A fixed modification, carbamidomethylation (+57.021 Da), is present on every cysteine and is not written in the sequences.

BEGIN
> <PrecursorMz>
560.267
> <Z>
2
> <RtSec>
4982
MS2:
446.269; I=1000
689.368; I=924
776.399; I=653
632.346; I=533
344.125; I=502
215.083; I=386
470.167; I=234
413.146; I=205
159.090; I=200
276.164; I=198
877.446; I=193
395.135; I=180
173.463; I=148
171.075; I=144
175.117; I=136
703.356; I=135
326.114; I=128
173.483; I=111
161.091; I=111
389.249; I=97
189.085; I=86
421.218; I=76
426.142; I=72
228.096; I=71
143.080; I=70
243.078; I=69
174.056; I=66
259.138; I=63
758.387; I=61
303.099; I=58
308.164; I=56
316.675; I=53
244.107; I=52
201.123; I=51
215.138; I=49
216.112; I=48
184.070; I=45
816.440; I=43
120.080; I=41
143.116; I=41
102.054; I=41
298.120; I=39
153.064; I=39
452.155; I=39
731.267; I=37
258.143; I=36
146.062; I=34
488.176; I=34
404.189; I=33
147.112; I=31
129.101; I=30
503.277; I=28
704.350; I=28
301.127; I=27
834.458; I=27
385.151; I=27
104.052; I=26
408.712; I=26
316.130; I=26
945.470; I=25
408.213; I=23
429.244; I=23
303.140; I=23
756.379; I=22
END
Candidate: [+42.0106]-M[+15.9949]NPSWVATR (confident)
Matched intensity: 31%; Bonds covered: 4 of 8; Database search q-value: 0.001
Assignments:
175.117	y1
276.164	y2
446.269	y4
632.346	y5
316.675	y5++
488.176	b4
259.138	y2-NH3
429.244	y4-NH3
308.164	y5-NH3++
470.167	b4-H2O
104.052	imm. M
159.090	imm. W

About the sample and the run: The sample was sourced from Labeo rohita. Experimental condition: material: intestine tissue; treatment: vehicle (PBS injection); time: 48 hours post infection. Digestion of the proteins employed trypsin. The instrument in this experiment was Orbitrap Fusion; ions were fragmented by HCD.